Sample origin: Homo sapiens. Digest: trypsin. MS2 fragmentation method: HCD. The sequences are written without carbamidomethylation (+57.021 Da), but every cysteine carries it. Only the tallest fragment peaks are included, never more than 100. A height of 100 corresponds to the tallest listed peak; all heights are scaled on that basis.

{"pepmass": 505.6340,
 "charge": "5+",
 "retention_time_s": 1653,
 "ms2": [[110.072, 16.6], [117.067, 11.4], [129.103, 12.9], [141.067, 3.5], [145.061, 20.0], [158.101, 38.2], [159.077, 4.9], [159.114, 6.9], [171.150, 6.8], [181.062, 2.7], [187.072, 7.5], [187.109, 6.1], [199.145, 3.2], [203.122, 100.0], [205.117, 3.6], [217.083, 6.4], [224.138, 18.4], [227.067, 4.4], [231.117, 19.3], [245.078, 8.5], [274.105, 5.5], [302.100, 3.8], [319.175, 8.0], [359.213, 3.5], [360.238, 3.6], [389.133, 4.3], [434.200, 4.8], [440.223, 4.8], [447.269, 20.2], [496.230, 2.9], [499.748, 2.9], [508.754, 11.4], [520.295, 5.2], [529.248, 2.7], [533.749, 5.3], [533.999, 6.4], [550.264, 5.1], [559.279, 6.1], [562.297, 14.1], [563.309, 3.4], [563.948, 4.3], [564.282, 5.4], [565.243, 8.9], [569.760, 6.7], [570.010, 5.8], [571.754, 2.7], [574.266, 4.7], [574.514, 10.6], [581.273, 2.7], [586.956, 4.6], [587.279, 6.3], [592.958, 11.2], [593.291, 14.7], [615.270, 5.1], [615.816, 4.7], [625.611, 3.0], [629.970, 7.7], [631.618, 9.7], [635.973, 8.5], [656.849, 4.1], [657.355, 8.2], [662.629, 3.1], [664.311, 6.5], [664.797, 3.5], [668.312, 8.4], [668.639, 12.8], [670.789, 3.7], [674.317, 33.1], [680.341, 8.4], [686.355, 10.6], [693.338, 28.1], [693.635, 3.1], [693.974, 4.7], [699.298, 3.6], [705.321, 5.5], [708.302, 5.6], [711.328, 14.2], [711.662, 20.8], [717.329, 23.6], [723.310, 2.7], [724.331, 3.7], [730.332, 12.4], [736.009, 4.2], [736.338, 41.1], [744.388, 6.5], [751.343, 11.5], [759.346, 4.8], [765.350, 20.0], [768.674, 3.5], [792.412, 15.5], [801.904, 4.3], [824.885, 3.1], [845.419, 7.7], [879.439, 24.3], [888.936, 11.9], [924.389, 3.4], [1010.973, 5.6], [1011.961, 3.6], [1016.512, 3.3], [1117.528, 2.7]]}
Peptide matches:
#1 MVSGQ[+0.9840]DESSDKEITHSVMDSGRK - moderate
#2 MVSGQDESSDKEITHSVMDSGRK as its M+1 isotope - very low
Marked peaks, taking the likeliest candidate:
mz,ion
110.072,H immonium
117.067,SG-28 internal
129.103,y1-18
145.061,SG internal
159.077,GQ[+0.9840]-28 internal
159.114,VS-28 internal
187.072,GQ[+0.9840] internal
187.109,VS internal
203.122,a2
217.083,ES internal
224.138,y4^2+
231.117,b2
245.078,Q[+0.9840]D internal
274.105,SGQ[+0.9840] internal
302.100,GQ[+0.9840]D internal
360.238,y3
389.133,SGQ[+0.9840]D internal
440.223,y8^2+
447.269,y4
499.748,y9-18^2+
508.754,y9^2+
559.279,y10^2+
562.297,y5
563.948,y15^3+
564.282,y15^3+ 13C
592.958,y16^3+
593.291,y16^3+ 13C
615.816,y11^2+
635.973,y17^3+
674.317,y18^3+
680.341,y12^2+
693.338,y6
717.329,y19^3+
736.338,y20^3+
744.388,y13^2+
765.350,y21^3+
792.412,y7
801.904,y14^2+
845.419,y15^2+
879.439,y8
888.936,y16^2+
1010.973,y18^2+